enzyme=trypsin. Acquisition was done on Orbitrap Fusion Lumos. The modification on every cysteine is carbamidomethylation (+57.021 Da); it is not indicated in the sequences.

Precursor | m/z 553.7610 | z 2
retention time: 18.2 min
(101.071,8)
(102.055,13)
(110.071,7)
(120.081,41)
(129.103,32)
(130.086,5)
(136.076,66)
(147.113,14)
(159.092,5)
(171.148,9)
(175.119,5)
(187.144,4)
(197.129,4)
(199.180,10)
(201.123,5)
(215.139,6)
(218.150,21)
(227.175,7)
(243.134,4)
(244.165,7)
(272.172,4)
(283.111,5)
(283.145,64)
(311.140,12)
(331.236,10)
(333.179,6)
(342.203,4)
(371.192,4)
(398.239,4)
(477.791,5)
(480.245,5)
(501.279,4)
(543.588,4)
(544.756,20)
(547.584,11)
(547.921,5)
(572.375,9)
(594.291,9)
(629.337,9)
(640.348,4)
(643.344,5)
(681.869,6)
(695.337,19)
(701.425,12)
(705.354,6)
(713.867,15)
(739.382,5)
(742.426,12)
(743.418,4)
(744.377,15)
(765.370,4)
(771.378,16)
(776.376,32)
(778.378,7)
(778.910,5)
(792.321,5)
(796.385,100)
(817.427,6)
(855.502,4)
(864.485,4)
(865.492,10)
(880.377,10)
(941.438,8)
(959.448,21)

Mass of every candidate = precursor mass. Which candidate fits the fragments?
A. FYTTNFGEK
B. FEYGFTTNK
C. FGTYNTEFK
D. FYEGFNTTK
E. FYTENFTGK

Candidate A: FYTTNFGEK. How many b and y ions match? 8 for A, 2 for B, 2 for C, 4 for D and 5 for E.

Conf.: confident
Peaks accounted for: 102.06 -> immonium E, 120.08 -> immonium F, 129.10 -> y1-H2O, 130.09 -> y1-NH3, 136.08 -> immonium Y, 147.11 -> y1, 283.15 -> a2, 311.14 -> b2, 333.18 -> y3, 480.25 -> y4, 544.76 -> precursor-H2O++, 594.29 -> y5, 695.34 -> y6, 778.38 -> y7-H2O, 796.39 -> y7, 941.44 -> y8-H2O, 959.45 -> y8